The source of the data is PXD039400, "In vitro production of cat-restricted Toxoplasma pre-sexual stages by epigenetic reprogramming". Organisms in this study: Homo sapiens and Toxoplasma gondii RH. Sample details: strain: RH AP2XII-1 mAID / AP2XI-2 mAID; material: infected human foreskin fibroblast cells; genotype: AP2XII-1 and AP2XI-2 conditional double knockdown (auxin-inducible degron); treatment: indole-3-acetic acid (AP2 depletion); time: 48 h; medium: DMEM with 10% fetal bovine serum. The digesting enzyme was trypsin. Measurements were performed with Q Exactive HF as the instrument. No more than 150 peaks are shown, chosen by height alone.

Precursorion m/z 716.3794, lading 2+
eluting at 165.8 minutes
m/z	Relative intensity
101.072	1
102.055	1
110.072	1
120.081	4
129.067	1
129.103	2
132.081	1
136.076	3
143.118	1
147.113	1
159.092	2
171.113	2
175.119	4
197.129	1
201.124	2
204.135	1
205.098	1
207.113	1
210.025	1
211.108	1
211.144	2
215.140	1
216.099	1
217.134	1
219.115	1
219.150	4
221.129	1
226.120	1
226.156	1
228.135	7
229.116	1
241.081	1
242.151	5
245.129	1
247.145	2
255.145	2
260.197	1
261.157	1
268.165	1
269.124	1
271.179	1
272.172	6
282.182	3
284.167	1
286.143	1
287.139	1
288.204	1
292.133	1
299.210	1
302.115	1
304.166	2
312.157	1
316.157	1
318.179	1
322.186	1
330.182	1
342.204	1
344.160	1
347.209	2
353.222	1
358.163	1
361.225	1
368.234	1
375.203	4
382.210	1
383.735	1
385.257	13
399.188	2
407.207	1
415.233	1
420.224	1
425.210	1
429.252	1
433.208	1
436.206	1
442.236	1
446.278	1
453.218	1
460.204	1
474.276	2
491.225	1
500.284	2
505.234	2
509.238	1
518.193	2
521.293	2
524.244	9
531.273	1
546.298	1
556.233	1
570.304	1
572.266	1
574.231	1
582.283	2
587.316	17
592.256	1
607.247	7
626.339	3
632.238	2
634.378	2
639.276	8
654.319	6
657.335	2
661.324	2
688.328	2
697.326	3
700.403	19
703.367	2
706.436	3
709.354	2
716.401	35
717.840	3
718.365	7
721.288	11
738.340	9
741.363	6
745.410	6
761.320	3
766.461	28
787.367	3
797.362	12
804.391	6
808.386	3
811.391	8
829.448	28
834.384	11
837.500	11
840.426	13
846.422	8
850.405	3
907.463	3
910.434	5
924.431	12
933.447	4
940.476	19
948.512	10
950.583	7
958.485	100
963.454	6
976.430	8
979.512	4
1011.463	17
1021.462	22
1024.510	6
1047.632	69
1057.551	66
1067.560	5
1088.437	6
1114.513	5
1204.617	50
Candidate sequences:
1. GAVFVEEISDIPR | confident, 99%
Elemental formula: C64H102N16O21
Theoretical neutral mass: 1430.7405 Da
Error: +2.6 ppm
Bonds covered: 11 of 12
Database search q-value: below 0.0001
Neutral mass: 1430.744 Da
Residues whose order the peaks leave open: G1-A2
Fragment annotation:
| m/z | ion |
|---|---|
| 101.072 | a_2+ |
| 102.055 | imm(E) |
| 120.081 | imm(F) |
| 129.067 | b_2+ |
| 143.118 | AV-CO internal |
| 171.113 | AV internal |
| 175.119 | y_1+ |
| 201.124 | IS internal |
| 211.144 | IP internal |
| 219.150 | VF-CO internal |
| 228.135 | b_3+ |
| 247.145 | VF internal |
| 255.145 | y_2-NH3+ |
| 272.172 | y_2+ |
| 347.209 | a_4+ |
| 358.163 | VEE internal |
| 368.234 | y_3-NH3+ |
| 375.203 | b_4+ |
| 385.257 | y_3+ |
| 446.278 | a_5+ |
| 474.276 | b_5+ |
| 500.284 | y_4+ |
| 505.234 | FVEE internal |
| 587.316 | y_5+ |
| 700.403 | y_6+ |
| 829.448 | y_7+ |
| 940.476 | y_8-H2O+ |
| 958.485 | y_8+ |
| 1057.551 | y_9+ |
| 1204.617 | y_10+ |
Probably co-isolated: KDPTGM[+15.9949]DPDDIWQLSSSLK (3+), giving y_1+ 147.113, y_2+ 260.197, y_5+ 521.293, y_6+ 634.378, b_7+ 761.320, y_8+ 948.512